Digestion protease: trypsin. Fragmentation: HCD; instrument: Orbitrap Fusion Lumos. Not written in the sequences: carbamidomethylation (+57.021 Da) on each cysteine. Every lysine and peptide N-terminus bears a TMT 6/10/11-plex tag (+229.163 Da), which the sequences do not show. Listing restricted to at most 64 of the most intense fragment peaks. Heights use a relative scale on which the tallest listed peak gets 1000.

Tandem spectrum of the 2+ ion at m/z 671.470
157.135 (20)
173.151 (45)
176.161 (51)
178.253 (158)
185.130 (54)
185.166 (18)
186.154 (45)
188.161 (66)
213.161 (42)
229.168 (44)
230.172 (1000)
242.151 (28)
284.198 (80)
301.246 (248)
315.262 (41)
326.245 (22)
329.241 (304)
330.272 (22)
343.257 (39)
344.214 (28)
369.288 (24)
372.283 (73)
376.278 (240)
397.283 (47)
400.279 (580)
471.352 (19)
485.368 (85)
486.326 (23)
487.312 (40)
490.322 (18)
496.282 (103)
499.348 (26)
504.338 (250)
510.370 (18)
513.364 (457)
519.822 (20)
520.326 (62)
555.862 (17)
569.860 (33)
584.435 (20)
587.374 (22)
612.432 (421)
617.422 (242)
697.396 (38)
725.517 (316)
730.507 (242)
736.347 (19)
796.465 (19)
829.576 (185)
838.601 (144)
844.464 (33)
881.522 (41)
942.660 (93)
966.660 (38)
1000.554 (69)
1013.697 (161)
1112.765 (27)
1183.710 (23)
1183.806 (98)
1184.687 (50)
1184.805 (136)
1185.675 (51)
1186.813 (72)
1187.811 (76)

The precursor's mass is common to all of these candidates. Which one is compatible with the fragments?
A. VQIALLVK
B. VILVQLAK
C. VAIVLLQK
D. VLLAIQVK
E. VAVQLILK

Option C. Ion types: b and y; matched: 4 for A, 4 for B, 14 for C, 4 for D and 7 for E.

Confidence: almost certain
Fragment annotation:
int(AI-28): 157.135
int(AI): 185.130
int(IV-28): 185.166
int(IV): 213.161
cleaved tag: 230.172
int(LQ): 242.151
int(AIV): 284.198
a1: 301.246
int(IVL): 326.245
b1: 329.241
a2: 372.283
y1: 376.278
int(AIVL): 397.283
b2: 400.279
a3: 485.368
y2-18: 486.326
y2-17: 487.312
y2: 504.338
b3: 513.364
a4: 584.435
b4: 612.432
y3: 617.422
b5: 725.517
y4: 730.507
y5: 829.576
b6: 838.601
y6: 942.660
b7: 966.660
y7: 1013.697